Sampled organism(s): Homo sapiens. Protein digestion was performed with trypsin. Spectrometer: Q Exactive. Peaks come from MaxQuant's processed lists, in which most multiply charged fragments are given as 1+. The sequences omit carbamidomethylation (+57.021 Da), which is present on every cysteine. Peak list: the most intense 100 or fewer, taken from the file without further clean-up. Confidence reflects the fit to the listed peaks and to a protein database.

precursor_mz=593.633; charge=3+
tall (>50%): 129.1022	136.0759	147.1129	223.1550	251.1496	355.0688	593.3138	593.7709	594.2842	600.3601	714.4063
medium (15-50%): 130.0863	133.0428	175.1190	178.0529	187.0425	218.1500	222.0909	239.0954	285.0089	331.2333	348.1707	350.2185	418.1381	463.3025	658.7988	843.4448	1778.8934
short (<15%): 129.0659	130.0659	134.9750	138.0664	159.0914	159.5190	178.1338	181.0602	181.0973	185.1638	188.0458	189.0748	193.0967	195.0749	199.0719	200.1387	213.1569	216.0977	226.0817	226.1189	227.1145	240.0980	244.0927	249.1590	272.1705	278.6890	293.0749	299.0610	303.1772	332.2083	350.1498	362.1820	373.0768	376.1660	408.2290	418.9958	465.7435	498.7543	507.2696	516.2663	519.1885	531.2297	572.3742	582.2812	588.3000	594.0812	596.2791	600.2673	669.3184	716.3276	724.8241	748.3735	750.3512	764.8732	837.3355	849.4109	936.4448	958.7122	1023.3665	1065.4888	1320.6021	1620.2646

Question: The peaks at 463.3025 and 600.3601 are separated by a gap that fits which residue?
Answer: The spacing of 137.0576 matches histidine (H), whose residue mass is 137.0589.

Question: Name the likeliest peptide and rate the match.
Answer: HLVIHNESTCEQLAK
Match confidence: 99%

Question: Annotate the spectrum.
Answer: b2 251.1496, y1-H2O 129.1022, a2 223.1550, b5 600.3601, y1 147.1129, b6 714.4063, y2 218.1500, b3 350.2185, b7 843.4448, precursor 1778.8934, b4 463.3025, y1-NH3 130.0863, y3 331.2333, Imm-C(cam) 133.0428, internal CEQ 418.1381, y11²⁺ 658.7988, y8 936.4448, b11 1320.6021, b3-H2O 332.2083, b8²⁺ 465.7435, y6 748.3735, y9 1065.4888, y7 849.4109, y2-H2O 200.1387, b9²⁺ 516.2663, y13²⁺ 764.8732, internal NE 244.0927, internal NE-CO 216.0977, b10²⁺ 596.2791, internal TCEQ 519.1885, internal NE-H2O 226.0817

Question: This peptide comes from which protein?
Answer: Angiotensinogen (AGT, P01019), residues 33 to 47.

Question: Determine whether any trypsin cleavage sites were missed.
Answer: No missed cleavages.

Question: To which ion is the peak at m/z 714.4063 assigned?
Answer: The signal at m/z 714.4063 is annotated b6: the first 6 residues (HLVIHN), charge 1+.